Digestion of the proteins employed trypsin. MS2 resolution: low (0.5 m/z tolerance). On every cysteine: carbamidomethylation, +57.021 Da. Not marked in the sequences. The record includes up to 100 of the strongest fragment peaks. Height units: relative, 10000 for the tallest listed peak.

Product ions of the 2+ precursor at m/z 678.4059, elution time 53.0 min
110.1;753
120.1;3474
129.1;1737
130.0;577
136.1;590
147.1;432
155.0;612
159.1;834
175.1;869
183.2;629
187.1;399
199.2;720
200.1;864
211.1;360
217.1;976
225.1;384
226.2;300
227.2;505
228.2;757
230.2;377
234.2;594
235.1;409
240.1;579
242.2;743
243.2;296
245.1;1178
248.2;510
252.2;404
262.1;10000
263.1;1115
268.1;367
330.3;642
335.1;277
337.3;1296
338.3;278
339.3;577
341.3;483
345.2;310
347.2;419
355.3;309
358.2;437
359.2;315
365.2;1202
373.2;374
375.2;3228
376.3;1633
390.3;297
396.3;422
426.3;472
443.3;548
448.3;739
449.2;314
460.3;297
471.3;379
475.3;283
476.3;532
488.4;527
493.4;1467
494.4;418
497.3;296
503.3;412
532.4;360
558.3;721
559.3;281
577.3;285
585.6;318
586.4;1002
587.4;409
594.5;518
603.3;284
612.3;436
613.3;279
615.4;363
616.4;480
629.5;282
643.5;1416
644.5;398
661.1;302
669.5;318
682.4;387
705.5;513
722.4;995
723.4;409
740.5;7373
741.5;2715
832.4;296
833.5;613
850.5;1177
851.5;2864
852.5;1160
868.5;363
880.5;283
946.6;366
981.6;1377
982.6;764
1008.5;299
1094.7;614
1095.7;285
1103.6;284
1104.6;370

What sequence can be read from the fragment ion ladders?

Precursor record: m/z 678.4059 | charge 2+ | neutral mass 1354.797 Da.

From a start of water plus a proton (19.018), the y ions read from the C-terminal end:
y1 147.1: +128.1 = K/Q
y2 248.2: +101.1 = T
y3 376.3: +128.1 = K/Q
y5 586.4: +210.1 = a gap consistent with L/I + P
y6 643.5: +57.1 = G
y7 740.5: +97.0 = P
y8 868.5: +128.0 = K/Q
y9 981.6: +113.1 = L/I
y10 1094.7: +113.1 = L/I
Beyond the last y ion, up to the whole peptide (MH+): 261.1 = a gap consistent with C(+57.02) + T, or F + N, or M(+15.99) + N

Series: b; read from: N-terminus; start: a proton (1.007):
b2 262.1: +261.1 = a gap consistent with C(+57.02) + T, or F + N, or M(+15.99) + N
b3 375.2: +113.1 = L/I
b4 488.4: +113.2 = L/I
b5 616.4: +128.0 = K/Q

That gives (261.1 Da)LL(K/Q)PG(210.1 Da)(K/Q)T(K/Q); these steps do not settle the rest. L stands for leucine or isoleucine, which have the same mass.

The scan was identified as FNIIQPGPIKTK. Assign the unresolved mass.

Gap 261.1 -> FN (261.111)
Gap 210.1 -> PI (210.137)
Whole peptide: calculated 1354.797 Da, measured 1354.797.

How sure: 99%
Interpreted peaks: 129.1 [y1-H2O+]; 147.1 [y1+]; 230.2 [y2-H2O+]; 234.2 [a2+]; 245.1 [b2-NH3+]; 248.2 [y2+]; 262.1 [b2+]; 347.2 [a3+]; 375.2 [b3+]; 376.3 [y3+]; 460.3 [a4+]; 488.4 [b4+]; 586.4 [y5+]; 587.4 [y5+ iso1]; 616.4 [b5+]; 643.5 [y6+]; 644.5 [y6+ iso1]; 722.4 [y7-H2O+]; 740.5 [y7+]; 741.5 [y7+ iso1]; 850.5 [y8-H2O+ or b8-NH3+]; 851.5 [y8-NH3+]; 852.5 [y8-NH3+ iso1]; 868.5 [y8+]; 981.6 [y9+]; 982.6 [y9+ iso1]; 1094.7 [y10+]; 1095.7 [y10+ iso1]